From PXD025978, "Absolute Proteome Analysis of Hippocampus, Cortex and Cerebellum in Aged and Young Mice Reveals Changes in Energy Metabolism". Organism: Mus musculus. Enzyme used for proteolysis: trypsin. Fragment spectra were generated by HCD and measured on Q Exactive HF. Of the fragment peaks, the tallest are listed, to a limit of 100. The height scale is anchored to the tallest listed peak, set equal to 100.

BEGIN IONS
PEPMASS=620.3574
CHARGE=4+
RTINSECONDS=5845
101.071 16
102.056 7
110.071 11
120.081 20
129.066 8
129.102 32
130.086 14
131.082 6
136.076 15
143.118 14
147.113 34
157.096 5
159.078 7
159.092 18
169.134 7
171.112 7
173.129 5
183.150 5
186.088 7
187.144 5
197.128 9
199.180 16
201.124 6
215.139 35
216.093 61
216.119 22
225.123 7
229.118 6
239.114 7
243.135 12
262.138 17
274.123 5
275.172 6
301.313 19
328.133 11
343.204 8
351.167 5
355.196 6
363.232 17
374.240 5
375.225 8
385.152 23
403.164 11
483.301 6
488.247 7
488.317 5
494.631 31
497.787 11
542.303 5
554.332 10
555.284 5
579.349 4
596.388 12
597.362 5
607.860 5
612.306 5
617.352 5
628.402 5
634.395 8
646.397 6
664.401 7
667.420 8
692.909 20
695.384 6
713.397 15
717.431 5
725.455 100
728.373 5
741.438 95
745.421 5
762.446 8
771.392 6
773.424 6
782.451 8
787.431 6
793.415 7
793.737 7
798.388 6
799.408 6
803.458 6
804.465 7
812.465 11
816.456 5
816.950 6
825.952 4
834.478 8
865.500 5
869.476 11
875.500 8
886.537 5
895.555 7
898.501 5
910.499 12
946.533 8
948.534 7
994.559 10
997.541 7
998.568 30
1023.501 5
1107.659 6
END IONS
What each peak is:
mz,ion
147.11,y1 +K
262.14,y2 +D
375.23,y3 +L
488.32,y4 +L
617.35,y5 +E
607.86,y11++
664.40,y12++ +L
692.91,y13++ +G
741.44,y14++ +P
494.63,y14+++
713.40,b6
812.47,b7 +V
869.48,b8 +G
997.54,b9 +Q
129.10,y1-H2O
130.09,y1-NH3
948.53,y18-NH3++
998.57,y19-H2O++
695.38,b6-H2O
745.42,b14-H2O++
199.18,a2
355.20,int PGLS
101.07,imm Q
102.06,imm E
110.07,imm H
120.08,imm F
Rank 1: LLTHTFVGQPGLSRALAVELLDK, probability 0.98
Intensity explained: 37%
Bonds covered: 12 of 22
Organism: Mus musculus
Observed mass: 2477.400 Da